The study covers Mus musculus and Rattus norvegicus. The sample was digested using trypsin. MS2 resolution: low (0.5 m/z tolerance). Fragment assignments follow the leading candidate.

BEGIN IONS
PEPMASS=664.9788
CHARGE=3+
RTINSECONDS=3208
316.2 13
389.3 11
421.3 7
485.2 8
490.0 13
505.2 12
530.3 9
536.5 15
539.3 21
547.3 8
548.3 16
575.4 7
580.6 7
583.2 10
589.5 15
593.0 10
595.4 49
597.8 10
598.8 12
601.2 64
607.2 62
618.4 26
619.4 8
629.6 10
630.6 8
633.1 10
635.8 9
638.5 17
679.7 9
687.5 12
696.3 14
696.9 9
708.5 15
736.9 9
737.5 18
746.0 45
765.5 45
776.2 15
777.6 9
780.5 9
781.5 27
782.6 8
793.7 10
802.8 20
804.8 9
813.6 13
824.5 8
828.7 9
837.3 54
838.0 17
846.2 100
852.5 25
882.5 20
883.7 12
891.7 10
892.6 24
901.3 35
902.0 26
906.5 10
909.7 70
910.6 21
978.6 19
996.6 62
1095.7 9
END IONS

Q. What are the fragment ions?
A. 505.2: y3 +HWY, 618.4: y4 +L, 781.5: y5 +Y, 882.5: y6 +T, 996.6: y7 +N, 696.3: y11++, 746.0: y12++ +V, 802.8: y13++ +L, 846.2: y14++ +S, 909.7: y15++ +Q, 813.6: b15++, 906.5: b16++ +W, 575.4: y9-H2O++, 485.2: b5-H2O, 607.2: b12++ or y15+++, 619.4: y4 13C, 782.6: y5 13C, 883.7: y6 13C

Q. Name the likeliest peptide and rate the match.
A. SSQSLVHSNGNTYLHWY
Conf.: very high, 99%

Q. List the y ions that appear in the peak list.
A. y3, y4, y5, y6, y7, y11, y12, y13, y14 and y15.